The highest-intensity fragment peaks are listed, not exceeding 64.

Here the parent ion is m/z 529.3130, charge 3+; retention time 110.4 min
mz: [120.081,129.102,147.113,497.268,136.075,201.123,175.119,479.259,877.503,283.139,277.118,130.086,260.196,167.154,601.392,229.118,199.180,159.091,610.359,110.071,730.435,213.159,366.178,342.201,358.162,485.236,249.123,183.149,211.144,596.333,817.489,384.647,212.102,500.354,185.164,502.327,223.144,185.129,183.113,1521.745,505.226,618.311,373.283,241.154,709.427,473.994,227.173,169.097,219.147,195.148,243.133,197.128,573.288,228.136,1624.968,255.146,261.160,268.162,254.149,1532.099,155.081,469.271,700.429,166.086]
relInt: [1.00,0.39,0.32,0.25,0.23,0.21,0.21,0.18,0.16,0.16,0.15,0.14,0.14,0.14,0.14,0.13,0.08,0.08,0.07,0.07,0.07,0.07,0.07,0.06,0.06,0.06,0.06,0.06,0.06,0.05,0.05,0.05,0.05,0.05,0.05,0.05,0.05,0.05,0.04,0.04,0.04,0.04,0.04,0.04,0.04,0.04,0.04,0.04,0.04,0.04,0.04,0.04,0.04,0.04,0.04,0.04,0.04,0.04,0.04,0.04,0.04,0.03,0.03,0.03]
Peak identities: y1+ +K (147.113) | y2+ +L (260.196) | y3+ +L (373.283) | y4+ +E (502.327) | y5+ +V (601.392) | y6+ +E (730.435) | y7+ +F (877.503) | b2+ +IP (211.144) | b3+ +G (268.162) | b6+ +GAT (497.268) | b7+ +L (610.359) | b8+ +V (709.427) | y1-H2O+ (129.102) | y1-NH3+ (130.086) | b6-H2O+ (479.259) | a2+ (183.149) | internal PG (155.081) | internal LV-CO (185.164) | internal LL-CO (199.180) | internal EV-CO (201.123) | internal PGG (212.102) | internal LV (213.159) | internal LL (227.173) | internal EV (229.118) | internal EL (243.133) | internal FE-CO (249.123) | internal FE (277.118) | internal PGGA (283.139) | internal VEL (342.201) | internal EVE (358.162) | internal FEVE (505.226) | immonium F (120.081)
Call: IPGGATLVFEVELLK [0.99]
PTMs: none; Molecular formula: C75H124N16O21; Monoisotopic mass: 1584.9127 Da; Explained intensity: 70%; Bond coverage: 11 of 14; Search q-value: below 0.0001; From protein: Peptidyl-prolyl cis-trans isomerase FKBP2 (FKBP2, P26885); Observed mass: 1584.917 Da

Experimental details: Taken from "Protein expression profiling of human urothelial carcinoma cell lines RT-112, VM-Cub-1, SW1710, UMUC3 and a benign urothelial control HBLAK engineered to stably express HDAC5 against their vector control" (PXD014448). Source organism: Homo sapiens. Sample details: strain: UM-UC-3; material: cultured cells; genotype: HDAC5 overexpression (lentiviral); health: urothelial carcinoma; medium: DMEM GlutaMAX with 10% fetal calf serum. The protease used was trypsin. Acquired on Q Exactive with HCD.